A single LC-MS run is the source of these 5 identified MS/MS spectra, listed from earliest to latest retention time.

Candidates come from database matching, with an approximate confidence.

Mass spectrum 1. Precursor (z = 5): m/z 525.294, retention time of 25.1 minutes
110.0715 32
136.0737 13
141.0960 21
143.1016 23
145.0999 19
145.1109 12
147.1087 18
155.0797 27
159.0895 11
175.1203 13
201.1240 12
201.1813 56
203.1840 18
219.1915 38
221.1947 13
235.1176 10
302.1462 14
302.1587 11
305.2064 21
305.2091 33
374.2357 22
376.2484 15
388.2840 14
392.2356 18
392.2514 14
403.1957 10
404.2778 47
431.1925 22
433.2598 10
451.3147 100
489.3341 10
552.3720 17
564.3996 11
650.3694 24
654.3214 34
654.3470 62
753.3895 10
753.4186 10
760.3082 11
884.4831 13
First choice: [iTRAQ8plex]-SFDVNK[iTRAQ8plex]PGFEVDDIK[iTRAQ8plex] (strong, 90%)
Modifications: an iTRAQ 8-plex tag on the N-terminus, an iTRAQ 8-plex tag on K6 and an iTRAQ 8-plex tag on K15 | Formula: C98[13C]21H188N27[15N]3O35 | Species: Arachis hypogaea
Peaks accounted for: 451.3147 is y1; 564.3996 is y2; 392.2514 is b1; 654.3470 is b3; 753.4186 is b4; 650.3694 is b6++; 431.1925 is PGFE internal

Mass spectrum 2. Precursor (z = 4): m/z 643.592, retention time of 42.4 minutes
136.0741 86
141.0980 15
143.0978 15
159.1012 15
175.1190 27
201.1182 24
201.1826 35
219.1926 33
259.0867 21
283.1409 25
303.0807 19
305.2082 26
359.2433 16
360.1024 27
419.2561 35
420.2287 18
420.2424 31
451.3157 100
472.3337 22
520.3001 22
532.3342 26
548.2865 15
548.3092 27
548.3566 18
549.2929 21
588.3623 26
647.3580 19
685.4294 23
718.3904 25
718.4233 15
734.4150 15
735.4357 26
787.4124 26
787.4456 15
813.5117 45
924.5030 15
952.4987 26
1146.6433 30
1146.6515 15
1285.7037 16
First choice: [iTRAQ8plex]-DQIGSFYYFPSLNFHK[iTRAQ8plex] (strong, 90%)
Modifications: an iTRAQ 8-plex tag on the N-terminus and an iTRAQ 8-plex tag on K16 | Formula: C109[13C]14H175N27[15N]2O31 | Species: Arachis hypogaea
Peaks accounted for: 451.3157 is y1; 588.3623 is y2; 735.4357 is y3; 1146.6515 is y7; 647.3580 is y8++; 420.2424 is b1; 548.2865 is b2; 718.3904 is b4; 952.4987 is b6; 718.4233 is y3-NH3; 787.4124 is b5-H2O; 520.3001 is a2; 924.5030 is a6; 136.0741 is Imm-Y; 305.2082 is whole tag

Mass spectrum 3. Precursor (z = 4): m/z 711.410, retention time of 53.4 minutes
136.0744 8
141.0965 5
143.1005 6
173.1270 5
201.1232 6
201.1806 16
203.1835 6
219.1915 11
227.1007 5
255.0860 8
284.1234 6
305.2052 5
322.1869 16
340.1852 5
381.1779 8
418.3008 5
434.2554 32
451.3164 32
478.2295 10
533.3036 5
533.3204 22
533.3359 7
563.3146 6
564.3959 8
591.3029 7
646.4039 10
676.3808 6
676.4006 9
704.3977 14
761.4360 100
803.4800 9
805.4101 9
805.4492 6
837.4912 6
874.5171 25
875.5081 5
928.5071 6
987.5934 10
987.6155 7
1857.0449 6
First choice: [iTRAQ8plex]-EVIDIIPPGPELLVSEGESIK[iTRAQ8plex] (strong, 90%)
Modifications: an iTRAQ 8-plex tag on the N-terminus and an iTRAQ 8-plex tag on K21 | Formula: C115[13C]14H216N28[15N]2O40
Peaks accounted for: 451.3164 is y1; 564.3959 is y2; 837.4912 is y5; 928.5071 is y15++; 434.2554 is b1; 533.3204 is b2; 646.4039 is b3; 761.4360 is b4; 874.5171 is b5; 987.5934 is b6; 173.1270 is SI-CO internal; 201.1232 is SI internal; 227.1007 is PE internal; 284.1234 is GPE internal; 340.1852 is PEL internal; 478.2295 is PPGPE internal

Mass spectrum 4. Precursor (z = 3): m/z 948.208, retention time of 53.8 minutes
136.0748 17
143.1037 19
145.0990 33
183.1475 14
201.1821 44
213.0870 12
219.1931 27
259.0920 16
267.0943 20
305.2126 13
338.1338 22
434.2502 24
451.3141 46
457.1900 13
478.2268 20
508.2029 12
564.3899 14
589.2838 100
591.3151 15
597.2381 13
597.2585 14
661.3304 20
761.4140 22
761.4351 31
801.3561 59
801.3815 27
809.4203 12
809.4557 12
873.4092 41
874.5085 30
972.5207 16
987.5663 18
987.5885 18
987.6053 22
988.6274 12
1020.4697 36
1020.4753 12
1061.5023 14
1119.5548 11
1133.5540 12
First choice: [iTRAQ8plex]-EVIDIIPPGPELLVSEGESIK[iTRAQ8plex] (strong, 90%)
Modifications: an iTRAQ 8-plex tag on the N-terminus and an iTRAQ 8-plex tag on K21 | Formula: C115[13C]14H216N28[15N]2O40
Peaks accounted for: 451.3141 is y1; 564.3899 is y2; 434.2502 is b1; 761.4351 is b4; 874.5085 is b5; 987.6053 is b6; 305.2126 is whole tag

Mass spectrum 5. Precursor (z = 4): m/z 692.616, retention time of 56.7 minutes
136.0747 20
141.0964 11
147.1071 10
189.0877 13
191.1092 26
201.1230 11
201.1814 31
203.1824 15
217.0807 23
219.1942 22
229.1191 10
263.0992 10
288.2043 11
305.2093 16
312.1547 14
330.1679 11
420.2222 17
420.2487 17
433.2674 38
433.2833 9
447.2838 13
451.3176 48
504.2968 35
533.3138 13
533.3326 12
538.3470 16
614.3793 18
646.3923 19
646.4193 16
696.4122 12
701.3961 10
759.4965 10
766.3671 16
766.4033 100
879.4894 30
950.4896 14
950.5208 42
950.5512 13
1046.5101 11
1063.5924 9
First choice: [iTRAQ8plex]-QAFDLAISELDTLSEESYK[iTRAQ8plex] (strong, 90%)
Modifications: an iTRAQ 8-plex tag on the N-terminus and an iTRAQ 8-plex tag on K19 | Formula: C109[13C]14H195N27[15N]2O42 | Species: Arachis hypogaea
Peaks accounted for: 451.3176 is y1; 614.3793 is y2; 1046.5101 is y6; 433.2674 is b1; 766.4033 is b4; 879.4894 is b5; 950.5208 is b6; 1063.5924 is b7; 136.0747 is Imm-Y; 305.2093 is whole tag

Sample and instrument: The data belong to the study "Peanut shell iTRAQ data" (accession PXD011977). The sample analysed here came from Arachis hypogaea. Sample conditions: run type: fraction series; material: shell; extract: high-pH reversed-phase peptide fraction; itraq channels: mixed treatment conditions. Peptides were produced with trypsin as the protease. Which instrument? TripleTOF 5600.